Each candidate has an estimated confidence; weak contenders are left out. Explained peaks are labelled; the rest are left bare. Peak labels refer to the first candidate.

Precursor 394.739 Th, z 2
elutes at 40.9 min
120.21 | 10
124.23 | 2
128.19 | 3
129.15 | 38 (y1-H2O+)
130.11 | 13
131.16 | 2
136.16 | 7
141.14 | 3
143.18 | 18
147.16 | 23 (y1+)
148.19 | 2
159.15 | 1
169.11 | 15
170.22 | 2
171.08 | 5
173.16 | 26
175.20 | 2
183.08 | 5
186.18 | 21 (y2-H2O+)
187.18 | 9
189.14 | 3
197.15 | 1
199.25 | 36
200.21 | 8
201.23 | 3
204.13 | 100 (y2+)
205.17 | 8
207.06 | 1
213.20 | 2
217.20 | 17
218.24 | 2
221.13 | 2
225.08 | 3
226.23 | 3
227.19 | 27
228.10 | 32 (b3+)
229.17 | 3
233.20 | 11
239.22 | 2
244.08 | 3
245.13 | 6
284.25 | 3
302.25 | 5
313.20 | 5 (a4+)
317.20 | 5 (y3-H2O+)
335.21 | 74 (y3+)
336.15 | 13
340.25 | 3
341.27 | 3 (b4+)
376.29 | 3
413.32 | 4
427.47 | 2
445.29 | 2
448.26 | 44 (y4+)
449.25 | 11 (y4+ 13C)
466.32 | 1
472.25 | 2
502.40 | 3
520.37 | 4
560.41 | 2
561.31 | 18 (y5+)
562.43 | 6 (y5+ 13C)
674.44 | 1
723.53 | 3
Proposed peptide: GGLILMGK
ID confidence: 99%
Modifications: none; Elemental formula: C35H65N9O9S; Calculated monoisotopic mass: 787.4626 Da; Backbone bonds with an ion: 5 of 7; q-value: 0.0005; Measured neutral mass: 787.463 Da

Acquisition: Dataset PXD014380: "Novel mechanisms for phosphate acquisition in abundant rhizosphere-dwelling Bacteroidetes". The sample comes from Flavobacterium sp. 316. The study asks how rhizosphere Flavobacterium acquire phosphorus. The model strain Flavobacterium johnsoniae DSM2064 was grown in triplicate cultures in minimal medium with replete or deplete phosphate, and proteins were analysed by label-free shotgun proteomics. The sample: strain: DSM2064 (UW101); treatment: phosphate replete; dose: 1.4 mM KH2PO4; medium: Minimal A medium with glucose. enzyme=trypsin. MS used: Orbitrap Fusion ETD. Expect fragment mass errors of up to 0.5 m/z.